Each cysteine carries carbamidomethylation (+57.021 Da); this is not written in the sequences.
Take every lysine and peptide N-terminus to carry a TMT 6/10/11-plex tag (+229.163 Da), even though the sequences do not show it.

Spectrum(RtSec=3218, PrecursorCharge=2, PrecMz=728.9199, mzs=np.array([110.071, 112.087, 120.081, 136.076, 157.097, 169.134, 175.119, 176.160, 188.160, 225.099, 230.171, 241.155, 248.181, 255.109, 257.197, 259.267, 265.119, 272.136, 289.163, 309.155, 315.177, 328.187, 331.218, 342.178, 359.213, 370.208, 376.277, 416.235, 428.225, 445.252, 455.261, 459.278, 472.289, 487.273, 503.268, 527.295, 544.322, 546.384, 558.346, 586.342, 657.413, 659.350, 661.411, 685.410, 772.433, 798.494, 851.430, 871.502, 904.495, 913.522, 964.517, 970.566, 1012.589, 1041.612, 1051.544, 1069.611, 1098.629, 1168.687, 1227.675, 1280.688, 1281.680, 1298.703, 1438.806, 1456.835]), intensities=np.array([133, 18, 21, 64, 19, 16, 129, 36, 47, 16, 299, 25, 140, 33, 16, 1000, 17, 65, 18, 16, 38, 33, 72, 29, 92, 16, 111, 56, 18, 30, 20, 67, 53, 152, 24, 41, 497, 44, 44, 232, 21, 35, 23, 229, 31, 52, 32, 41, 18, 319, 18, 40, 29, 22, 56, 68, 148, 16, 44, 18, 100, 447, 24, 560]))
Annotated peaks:
mz,ion
1456.835,parent
544.322,y5
913.522,b7
230.171,tag ion
586.342,b4
685.410,b5
487.273,b3
1098.629,y11
175.119,y1
359.213,b1
331.218,a1
1069.611,b9
459.278,a3
272.136,y2-NH3
416.235,b2
798.494,b6
558.346,a4
871.502,y8
527.295,y5-NH3
970.566,y9
659.350,y6
328.187,internal VID
772.433,y7
445.252,y4
1012.589,b8
1041.612,y10
657.413,a5
157.097,internal VG
112.087,R-NH3 immonium
289.163,y2
428.225,y4-NH3
1168.687,b10
370.208,internal VGVN
Best hit: EGAVVIDVGVNR (confidence 99%)
Elemental formula: C60[13C]4H110N17[15N]O20
Calculated monoisotopic mass: 1455.8248 Da
Mass error: +0.3 ppm
Matched intensity: 57%
Protein's organism: Bacillus subtilis
Precursor neutral mass: 1455.825 Da

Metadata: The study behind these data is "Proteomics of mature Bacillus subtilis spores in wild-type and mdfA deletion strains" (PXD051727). The sample is from Bacillus subtilis PY79. Enzymatic digestion was performed using trypsin. Measurements were performed with Orbitrap Fusion as the instrument.